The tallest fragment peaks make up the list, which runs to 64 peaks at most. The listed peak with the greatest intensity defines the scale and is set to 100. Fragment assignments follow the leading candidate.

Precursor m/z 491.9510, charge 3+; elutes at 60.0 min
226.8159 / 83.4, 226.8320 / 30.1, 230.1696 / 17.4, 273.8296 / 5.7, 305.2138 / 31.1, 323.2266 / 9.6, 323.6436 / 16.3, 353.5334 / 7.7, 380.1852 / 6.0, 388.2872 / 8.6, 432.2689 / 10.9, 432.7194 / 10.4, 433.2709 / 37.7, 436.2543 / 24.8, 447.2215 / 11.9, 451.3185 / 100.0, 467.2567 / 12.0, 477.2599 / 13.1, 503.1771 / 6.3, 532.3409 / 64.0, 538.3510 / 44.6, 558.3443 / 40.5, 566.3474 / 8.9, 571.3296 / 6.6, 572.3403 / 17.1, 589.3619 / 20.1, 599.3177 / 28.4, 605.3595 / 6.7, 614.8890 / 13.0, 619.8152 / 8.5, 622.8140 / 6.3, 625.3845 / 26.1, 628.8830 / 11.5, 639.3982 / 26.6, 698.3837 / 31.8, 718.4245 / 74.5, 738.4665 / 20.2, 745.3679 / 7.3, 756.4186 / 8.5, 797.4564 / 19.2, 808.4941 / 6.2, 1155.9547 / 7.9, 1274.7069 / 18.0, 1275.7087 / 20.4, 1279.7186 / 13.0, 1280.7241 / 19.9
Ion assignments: 451.3185 is y1, 718.4245 is b3, 532.3409 is b2, 538.3510 is y2, 433.2709 is b1, 305.2138 is whole tag, 625.3845 is y3, 756.4186 is y4
Best match: [TMTpro]-QVWMSSK[TMTpro]
Conf.: very high, 99%
Alternatives: none close
Modifications: a TMTpro tag on the N-terminus and a TMTpro tag on K7; Formula: C54[13C]14H110N12[15N]4O17S; Calculated monoisotopic mass: 1472.8307 Da; Precursor mass error: +0.3 ppm; Share of listed intensity explained: 38%; Bonds covered: 6 of 6; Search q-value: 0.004; Protein's organism: Bdellovibrio bacteriovorus; Observed mass: 1472.831 Da; Stretches of unproven order: none

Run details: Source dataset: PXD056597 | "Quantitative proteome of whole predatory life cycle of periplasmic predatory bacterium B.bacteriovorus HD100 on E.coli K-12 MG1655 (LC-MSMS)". In terms of species, the sample is from Bdellovibrio bacteriovorus HD100. Experimental condition: strain: HD100 and K-12 MG1655; material: cell pellet; genotype: wild type; medium: Ca/HEPES buffer. Proteins were digested with trypsin. Measurements were performed with Orbitrap Fusion Lumos as the instrument.